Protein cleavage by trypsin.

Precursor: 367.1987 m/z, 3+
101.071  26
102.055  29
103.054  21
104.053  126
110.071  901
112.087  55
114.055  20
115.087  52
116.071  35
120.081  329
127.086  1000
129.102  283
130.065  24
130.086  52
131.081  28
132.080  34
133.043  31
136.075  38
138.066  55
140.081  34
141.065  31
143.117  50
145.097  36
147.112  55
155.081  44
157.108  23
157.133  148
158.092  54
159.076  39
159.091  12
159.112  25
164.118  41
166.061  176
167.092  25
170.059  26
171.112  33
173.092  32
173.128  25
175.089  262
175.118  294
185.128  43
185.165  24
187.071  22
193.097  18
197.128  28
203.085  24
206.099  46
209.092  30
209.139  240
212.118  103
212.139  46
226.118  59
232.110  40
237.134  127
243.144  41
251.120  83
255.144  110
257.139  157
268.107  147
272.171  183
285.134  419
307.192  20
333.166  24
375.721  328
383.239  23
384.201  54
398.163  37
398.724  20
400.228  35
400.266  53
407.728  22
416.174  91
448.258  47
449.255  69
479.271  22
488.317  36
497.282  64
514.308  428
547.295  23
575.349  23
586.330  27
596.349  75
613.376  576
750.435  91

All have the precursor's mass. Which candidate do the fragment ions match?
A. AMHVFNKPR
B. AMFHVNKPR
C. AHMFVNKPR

Result: B, AMFHVNKPR. b and y ions that find a matching peak: 6 for A, 10 for B and 6 for C.

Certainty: confident, 99%
Matched peaks: 104.053 [M immonium] | 110.071 [H immonium] | 112.087 [R-NH3 immonium] | 120.081 [F immonium] | 157.108 [y1-H2O] | 158.092 [y1-NH3] | 175.089 [a2] | 175.118 [y1] | 203.085 [b2] | 209.139 [int. HV-CO] | 237.134 [int. HV] | 243.144 [int. NK] | 255.144 [y2-NH3] | 257.139 [int. FH-CO] | 272.171 [y2] | 285.134 [int. FH] | 307.192 [y5++] | 375.721 [y6++] | 383.239 [y3-NH3] | 384.201 [int. FHV] | 400.266 [y3] | 416.174 [int. MFH] | 449.255 [y7++] | 479.271 [int. HVNK] | 497.282 [y4-NH3] | 514.308 [y4] | 596.349 [y5-NH3] | 613.376 [y5] | 750.435 [y6]